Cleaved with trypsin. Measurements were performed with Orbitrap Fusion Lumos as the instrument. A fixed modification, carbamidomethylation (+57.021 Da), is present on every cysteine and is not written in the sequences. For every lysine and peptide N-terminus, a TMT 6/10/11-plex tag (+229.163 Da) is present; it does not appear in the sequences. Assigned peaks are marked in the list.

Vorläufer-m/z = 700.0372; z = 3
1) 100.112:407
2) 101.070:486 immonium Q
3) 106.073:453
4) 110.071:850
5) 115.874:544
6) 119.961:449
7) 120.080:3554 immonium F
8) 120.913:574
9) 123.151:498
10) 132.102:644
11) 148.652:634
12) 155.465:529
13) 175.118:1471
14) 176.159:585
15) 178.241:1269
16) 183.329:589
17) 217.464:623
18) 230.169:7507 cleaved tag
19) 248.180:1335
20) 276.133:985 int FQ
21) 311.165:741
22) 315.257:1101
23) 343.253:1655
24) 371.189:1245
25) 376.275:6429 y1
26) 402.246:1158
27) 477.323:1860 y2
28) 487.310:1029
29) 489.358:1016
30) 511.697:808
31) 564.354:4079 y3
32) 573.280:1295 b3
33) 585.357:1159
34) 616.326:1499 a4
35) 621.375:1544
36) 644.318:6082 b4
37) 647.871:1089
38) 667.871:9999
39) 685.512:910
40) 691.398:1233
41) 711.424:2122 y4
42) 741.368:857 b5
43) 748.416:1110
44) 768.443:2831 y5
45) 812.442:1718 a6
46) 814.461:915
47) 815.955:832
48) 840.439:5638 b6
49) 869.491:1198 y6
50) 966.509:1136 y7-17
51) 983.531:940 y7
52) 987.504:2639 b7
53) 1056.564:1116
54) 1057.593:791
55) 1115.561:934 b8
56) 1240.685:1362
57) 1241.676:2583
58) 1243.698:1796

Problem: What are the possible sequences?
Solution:
  NDNAPVFQNTGFSTK (confident, 99%)